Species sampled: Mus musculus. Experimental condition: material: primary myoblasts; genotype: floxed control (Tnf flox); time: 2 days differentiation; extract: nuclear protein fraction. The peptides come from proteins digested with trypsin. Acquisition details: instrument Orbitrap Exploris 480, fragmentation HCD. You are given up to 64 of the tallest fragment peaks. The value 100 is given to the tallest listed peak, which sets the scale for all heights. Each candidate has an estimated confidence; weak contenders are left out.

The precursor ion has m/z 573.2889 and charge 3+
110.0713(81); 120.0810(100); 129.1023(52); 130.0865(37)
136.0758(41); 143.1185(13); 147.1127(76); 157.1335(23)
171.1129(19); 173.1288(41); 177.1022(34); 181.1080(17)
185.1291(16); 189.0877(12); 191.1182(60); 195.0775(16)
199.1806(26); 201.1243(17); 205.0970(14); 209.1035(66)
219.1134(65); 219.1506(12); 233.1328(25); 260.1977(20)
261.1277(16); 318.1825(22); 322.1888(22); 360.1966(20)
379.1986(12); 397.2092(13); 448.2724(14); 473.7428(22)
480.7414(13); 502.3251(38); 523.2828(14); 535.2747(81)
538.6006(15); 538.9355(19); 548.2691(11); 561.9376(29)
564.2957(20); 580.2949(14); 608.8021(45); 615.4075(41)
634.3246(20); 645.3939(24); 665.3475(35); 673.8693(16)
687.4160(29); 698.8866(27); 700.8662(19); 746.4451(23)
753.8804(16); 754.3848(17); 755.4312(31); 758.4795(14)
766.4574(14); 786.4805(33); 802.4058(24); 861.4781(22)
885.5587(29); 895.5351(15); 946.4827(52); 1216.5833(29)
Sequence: NPC[Carbamidomethyl]VKEEDMLELLK (confidence 0.99)
PTMs: carbamidomethylation on C3
Molecular formula: C73H124N18O25S2
Theoretical neutral mass: 1716.8426 Da
Mass error: +1.3 ppm
Matched intensity: 28%
Cleavages seen: 9 of 13
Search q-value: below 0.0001
Measured neutral mass: 1716.845 Da
Order not shown by the fragments: V4-E7, E11-L12
Fragment matches:
m/z 147.11: y1
m/z 260.20: y2
m/z 502.33: y4
m/z 615.41: y5
m/z 746.45: y6
m/z 861.48: y7
m/z 673.87: y11(2+)
m/z 753.88: y12(2+)
m/z 802.41: y13(2+)
m/z 535.27: y13(3+)
m/z 129.10: y1-H2O
m/z 130.09: y1-NH3
m/z 665.35: y11-NH3(2+)
m/z 195.08: b2-NH3
m/z 754.38: y12(2+) M+1
Probable second peptide in the scan: AHLLADMAHISGLVAAK [z=3] - b2 209.10, b3 322.19, y7 645.39, y8 758.48, y9 895.54